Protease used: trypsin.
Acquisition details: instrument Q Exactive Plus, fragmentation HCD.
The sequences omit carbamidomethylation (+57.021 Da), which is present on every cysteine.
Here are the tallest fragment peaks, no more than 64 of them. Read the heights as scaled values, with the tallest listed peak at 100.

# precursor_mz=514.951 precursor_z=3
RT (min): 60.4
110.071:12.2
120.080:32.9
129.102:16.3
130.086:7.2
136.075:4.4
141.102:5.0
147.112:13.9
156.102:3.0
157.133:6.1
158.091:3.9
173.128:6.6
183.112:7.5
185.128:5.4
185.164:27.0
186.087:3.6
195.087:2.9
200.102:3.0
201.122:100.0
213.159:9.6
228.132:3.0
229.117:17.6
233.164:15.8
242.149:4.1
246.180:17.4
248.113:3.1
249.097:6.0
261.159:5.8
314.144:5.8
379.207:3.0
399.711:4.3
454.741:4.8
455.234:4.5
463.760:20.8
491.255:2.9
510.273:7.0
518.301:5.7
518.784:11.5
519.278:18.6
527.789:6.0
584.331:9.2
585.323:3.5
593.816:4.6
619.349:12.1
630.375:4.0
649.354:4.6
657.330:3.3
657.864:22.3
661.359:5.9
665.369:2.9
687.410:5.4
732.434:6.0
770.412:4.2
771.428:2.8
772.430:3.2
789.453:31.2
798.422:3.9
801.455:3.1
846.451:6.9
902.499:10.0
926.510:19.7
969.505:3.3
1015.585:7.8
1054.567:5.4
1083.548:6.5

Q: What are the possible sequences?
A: {"DLFIQHGLTTNRK": "99%"}

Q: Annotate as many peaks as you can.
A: 110.07 -> Imm-H, 120.08 -> Imm-F, 129.10 -> y1-H2O+, 130.09 -> y1-NH3+, 147.11 -> y1+, 195.09 -> int HG, 201.12 -> a2+, 229.12 -> b2+, 233.16 -> int LF-CO, 242.15 -> int IQ, 261.16 -> int LF, 379.21 -> int IQH, 463.76 -> y8++, 518.30 -> y4+, 518.78 -> y9-H2O++, 519.28 -> y9-NH3++, 527.79 -> y9++, 584.33 -> y10++, 619.35 -> y5+, 649.35 -> y11-NH3++, 657.86 -> y11++, 732.43 -> y6+, 772.43 -> y7-NH3+, 789.45 -> y7+, 926.51 -> y8+, 1054.57 -> y9+

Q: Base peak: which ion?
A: The signal at m/z 201.122 is annotated a2+: the first 2 residues (DL), charge 1+, minus CO.

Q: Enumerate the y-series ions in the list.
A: y1, y4, y5, y6, y7, y8, y9, y10 and y11.

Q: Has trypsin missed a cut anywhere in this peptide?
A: The peptide has 1, after R12.